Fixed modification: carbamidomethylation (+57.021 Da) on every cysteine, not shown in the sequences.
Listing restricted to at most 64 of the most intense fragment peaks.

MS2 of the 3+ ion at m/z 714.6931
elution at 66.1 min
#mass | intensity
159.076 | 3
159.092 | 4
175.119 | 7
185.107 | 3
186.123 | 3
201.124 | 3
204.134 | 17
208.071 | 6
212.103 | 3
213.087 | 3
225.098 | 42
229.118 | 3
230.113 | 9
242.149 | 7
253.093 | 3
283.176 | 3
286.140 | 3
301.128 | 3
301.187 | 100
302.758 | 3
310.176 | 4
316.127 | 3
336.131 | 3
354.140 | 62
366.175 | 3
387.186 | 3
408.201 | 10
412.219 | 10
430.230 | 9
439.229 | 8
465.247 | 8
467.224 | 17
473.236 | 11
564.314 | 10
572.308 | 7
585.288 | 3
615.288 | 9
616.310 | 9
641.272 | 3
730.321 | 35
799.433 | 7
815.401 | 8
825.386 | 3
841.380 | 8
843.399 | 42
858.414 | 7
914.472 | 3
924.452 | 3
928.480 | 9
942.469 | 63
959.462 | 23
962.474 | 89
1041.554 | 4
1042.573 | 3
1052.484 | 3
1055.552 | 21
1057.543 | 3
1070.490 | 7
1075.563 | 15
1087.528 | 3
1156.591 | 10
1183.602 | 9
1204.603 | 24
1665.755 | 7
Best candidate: SGSFVHDIVLQTQNWEPGK - 99%
Calculated mass: 2141.0542 Da
Share of listed intensity explained: 54%
Bonds covered: 11 of 18
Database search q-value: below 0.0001
Organism: Drosophila melanogaster
Annotated peaks:
mz,ion
204.134,y2
301.187,y3
430.230,y4
616.310,y5
858.414,y7
959.462,y8
1087.528,y9
615.288,b6
730.321,b7
843.399,b8
942.469,b9
1055.552,b10
1183.602,b11
186.123,y2-H2O
283.176,y3-H2O
412.219,y4-H2O
841.380,y7-NH3
1070.490,y9-NH3
825.386,b8-H2O
924.452,b9-H2O
815.401,a8
914.472,a9
201.124,DI-CO internal
212.103,QT-H2O internal
229.118,DI internal
230.113,QT internal
242.149,LQ internal
253.093,HD internal
301.128,NW internal
316.127,WE internal
366.175,HDI internal
465.247,VHDI internal
159.092,imm. W
Looks chimeric with: SHEIPWDIFER, 2+, precursor 714.85. Ions: y1 175.119, b2 225.098, b3 354.140, b4 467.224, y4 564.314, y7 962.474, y8 1075.563, y9 1204.603

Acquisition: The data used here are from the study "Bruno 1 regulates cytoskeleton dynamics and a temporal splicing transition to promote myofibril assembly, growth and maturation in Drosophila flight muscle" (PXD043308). Material from Drosophila melanogaster was analysed. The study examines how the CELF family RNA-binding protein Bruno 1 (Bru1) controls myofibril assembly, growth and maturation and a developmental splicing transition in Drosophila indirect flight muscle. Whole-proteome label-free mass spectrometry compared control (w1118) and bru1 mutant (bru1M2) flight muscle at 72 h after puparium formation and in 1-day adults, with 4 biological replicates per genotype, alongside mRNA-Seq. The sample: material: flight muscle. Enzymatic digestion was performed using trypsin. MS2 spectra: HCD, acquired on Q Exactive HF.